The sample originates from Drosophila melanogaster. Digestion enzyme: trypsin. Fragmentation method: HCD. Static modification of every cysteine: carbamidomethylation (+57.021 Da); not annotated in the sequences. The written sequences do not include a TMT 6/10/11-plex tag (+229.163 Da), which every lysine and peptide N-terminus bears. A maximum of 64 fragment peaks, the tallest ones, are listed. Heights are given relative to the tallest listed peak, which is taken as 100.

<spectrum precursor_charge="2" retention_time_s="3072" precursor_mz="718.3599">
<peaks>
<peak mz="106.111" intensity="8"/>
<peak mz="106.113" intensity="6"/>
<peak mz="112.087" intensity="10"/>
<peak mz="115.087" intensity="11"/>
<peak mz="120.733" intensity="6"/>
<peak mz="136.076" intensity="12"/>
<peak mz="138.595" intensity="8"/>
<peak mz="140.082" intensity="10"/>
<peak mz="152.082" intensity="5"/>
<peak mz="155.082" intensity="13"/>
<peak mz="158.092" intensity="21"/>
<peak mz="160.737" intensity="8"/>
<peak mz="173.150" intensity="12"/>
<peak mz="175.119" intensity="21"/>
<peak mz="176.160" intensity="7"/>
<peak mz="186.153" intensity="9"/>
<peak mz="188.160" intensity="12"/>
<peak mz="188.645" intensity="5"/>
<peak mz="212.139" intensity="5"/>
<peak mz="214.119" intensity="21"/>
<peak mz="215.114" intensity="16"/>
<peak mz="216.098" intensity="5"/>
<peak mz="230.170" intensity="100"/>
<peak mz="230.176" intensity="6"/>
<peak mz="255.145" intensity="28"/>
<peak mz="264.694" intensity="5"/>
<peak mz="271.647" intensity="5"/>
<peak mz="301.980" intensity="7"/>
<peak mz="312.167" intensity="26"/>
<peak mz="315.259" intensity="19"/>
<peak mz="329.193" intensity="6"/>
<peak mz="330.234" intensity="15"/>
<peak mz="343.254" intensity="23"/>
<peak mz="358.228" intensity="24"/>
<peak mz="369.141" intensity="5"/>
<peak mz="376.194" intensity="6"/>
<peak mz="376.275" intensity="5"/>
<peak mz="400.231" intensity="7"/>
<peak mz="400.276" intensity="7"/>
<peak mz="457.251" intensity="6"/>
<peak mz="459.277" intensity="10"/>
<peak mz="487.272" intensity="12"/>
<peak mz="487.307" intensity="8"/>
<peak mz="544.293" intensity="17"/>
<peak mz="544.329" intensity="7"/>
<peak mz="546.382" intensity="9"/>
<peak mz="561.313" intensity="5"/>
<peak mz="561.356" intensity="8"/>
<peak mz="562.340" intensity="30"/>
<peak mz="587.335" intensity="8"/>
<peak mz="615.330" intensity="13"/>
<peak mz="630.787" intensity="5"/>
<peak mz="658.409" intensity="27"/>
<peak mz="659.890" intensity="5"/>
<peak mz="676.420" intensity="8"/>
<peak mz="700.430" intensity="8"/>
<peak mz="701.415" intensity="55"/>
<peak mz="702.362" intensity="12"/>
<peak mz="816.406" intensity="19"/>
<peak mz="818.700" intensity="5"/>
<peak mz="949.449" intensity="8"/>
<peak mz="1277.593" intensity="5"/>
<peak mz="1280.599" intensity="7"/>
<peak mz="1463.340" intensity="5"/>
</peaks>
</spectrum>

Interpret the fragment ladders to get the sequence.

The precursor appears at m/z 718.3599 with charge 2+; its neutral mass is 1434.705 Da.

y ladder from the C-terminus, baseline water + proton = 19.018:
y1 175.119: +156.101 = R
y3 329.193: +154.074 = a mass that would fit G + P
y4 400.231: +71.038 = A
y5 457.251: +57.020 = G
y 949.449: +492.198 = a gap that this step does not resolve
From the end of the y ladder to the whole peptide (MH+): 486.26 = a mass that would fit A + W, or C(+57.02) + P, or E + Q, after taking off the terminal +229.16

Reading from the N-terminal end, the b series starts at a proton (1.007):
b1 358.228: +357.221 = Q with the terminal +229.16
b2 487.272: +129.044 = E
b3 544.293: +57.021 = G
b4 615.330: +71.037 = A
b5 702.362: +87.032 = S
b6 816.406: +114.044 = N

Between the cleavages of b 816.406 and y 457.251, by the precursor mass: 163.06 = Y

The steps fix QEGASNYGA[gap 154.074]R, where a mass stands for residues that they leave open.

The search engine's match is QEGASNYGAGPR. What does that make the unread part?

The gap of 154.074 is GP, calculated 154.074.
Total: 1434.705 Da calculated, 1434.705 Da from the precursor.

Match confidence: confident
Explained peaks: 230.170 cleaved tag | 255.145 y2-NH3 | 312.167 y3-NH3 | 358.228 b1 | 175.119 y1 | 158.092 y1-NH3 | 816.406 b6 | 544.293 b3 | 330.234 a1 | 615.330 b4 | 702.362 b5 | 487.272 b2 | 136.076 immonium Y | 112.087 immonium R-NH3 | 459.277 a2 | 587.335 a4 | 949.449 y10 | 400.231 y4 | 329.193 y3 | 457.251 y5 | 216.098 int. GAS